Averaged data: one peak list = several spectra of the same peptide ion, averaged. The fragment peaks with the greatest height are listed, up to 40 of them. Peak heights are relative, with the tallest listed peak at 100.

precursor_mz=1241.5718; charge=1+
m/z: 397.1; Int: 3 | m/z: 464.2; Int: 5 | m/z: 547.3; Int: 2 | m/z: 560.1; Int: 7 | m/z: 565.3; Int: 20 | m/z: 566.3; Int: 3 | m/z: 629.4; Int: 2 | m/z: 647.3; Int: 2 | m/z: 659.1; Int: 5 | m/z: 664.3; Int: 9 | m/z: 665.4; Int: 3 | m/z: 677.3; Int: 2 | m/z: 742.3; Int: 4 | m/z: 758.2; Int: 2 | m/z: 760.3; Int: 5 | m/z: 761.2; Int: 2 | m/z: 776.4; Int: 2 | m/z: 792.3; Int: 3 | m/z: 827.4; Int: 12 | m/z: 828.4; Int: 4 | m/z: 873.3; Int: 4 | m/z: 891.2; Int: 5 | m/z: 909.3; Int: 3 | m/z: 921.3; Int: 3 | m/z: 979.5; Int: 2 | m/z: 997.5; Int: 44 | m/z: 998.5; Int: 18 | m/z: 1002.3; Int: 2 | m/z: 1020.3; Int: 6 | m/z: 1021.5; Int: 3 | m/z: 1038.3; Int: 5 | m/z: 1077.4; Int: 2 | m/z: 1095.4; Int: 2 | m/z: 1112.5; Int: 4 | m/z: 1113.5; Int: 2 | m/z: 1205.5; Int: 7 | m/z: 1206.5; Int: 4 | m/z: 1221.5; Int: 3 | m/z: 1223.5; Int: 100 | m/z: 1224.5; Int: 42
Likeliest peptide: EDGIYVTMEGK (firm)
Modified residues: none | Chemical formula: C53H84N12O20S | Bonds covered: 5 of 10 | Organism: Escherichia coli | Stretches of unproven order: G3-I4, T7-K11
Interpreted peaks: 1223.5 -> prec-H2O | 997.5 -> y9 | 565.3 -> y5 | 998.5 -> y9 iso1 | 827.4 -> y7 | 664.3 -> y6 | 760.3 -> b7-H2O | 1112.5 -> y10 | 828.4 -> y7 iso1 | 566.3 -> y5 iso1 | 665.4 -> y6 iso1 | 1077.4 -> b10-H2O | 1113.5 -> y10 iso1 | 761.2 -> b7-H2O iso1 | 647.3 -> y6-NH3

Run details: In terms of species, the sample is from Escherichia coli. Note that fragmentation was by CID. Expect fragment mass errors of up to 0.5 m/z.